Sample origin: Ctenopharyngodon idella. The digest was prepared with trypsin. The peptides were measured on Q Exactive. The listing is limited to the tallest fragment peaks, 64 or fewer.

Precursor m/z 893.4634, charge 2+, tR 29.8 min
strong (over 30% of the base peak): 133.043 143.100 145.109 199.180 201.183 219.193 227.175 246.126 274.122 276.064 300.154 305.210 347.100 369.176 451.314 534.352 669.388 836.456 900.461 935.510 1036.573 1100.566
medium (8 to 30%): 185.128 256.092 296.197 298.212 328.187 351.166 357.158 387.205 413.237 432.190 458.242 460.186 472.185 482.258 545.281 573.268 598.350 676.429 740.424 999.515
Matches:
1) LLADC(cam)ITVC(cam)AAM(ox)K(itraq8), 99%
Formula: C68[13C]7H132N19[15N]O23S3
Monoisotopic mass: 1784.9142 Da
Mass error: -1.1 ppm
Share of listed intensity explained: 62%
Backbone bonds with an ion: 11 of 12
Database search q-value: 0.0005
Protein's organism: Ctenopharyngodon idella
Order not shown by the fragments: none
Peak labels:
451.314: y1+
598.350: y2+
669.388: y3+
740.424: y4+
900.461: y5+
999.515: y6+
1100.566: y7+
227.175: b2+
298.212: b3+
413.237: b4+
573.268: b5+
534.352: y2-CH4SO+
676.429: y4-CH4SO+
836.456: y5-CH4SO+
1036.573: y7-CH4SO+
199.180: a2+
300.154: internal LAD
347.100: internal ADC(cam)
432.190: internal TVC(cam)A
460.186: internal LADC(cam)
133.043: Imm-C(cam)
305.210: cleaved tag